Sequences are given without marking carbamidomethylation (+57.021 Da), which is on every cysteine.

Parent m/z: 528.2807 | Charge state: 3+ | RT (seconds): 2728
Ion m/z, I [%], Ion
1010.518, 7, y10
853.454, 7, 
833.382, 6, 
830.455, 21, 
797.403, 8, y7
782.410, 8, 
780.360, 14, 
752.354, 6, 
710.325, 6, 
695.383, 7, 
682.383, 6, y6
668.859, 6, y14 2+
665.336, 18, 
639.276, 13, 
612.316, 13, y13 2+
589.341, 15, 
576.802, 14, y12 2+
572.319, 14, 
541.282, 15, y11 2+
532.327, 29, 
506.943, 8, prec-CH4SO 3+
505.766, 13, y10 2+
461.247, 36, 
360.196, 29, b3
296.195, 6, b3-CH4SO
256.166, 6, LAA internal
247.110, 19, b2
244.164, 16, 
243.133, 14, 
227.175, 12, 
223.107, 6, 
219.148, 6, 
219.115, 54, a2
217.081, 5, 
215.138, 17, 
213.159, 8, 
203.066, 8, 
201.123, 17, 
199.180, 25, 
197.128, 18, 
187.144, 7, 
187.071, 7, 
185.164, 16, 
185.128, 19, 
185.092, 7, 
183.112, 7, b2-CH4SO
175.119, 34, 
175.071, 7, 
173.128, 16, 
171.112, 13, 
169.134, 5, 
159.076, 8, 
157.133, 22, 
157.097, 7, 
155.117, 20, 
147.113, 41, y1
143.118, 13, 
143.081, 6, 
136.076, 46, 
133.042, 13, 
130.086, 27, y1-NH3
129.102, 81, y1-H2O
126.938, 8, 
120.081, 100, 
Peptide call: M(ox)VLAAAGGVDHDALVK
Certainty: secure, 99%
Also possible: none close
Precursor error: +1.1 ppm; Cleavages seen: 8 of 15; From protein: Mitochondrial-processing peptidase subunit beta (PMPCB, A0A2B4SIZ0); Protein positions: 235-250; Taxon: Stylophora pistillata; Neutral mass: 1581.820 Da; Residues whose order the peaks leave open: M1-V2, G7-V9, H11-V15

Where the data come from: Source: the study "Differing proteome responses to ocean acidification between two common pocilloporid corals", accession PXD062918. Organism(s): Stylophora pistillata. Recorded for this sample: material: whole body tissue; treatment: seawater pCO2 ~940 ppm; time: 62 days; medium: seawater at 28 C; method: Q Exactive HF, label-free. Protease: trypsin. Fragmentation used: HCD.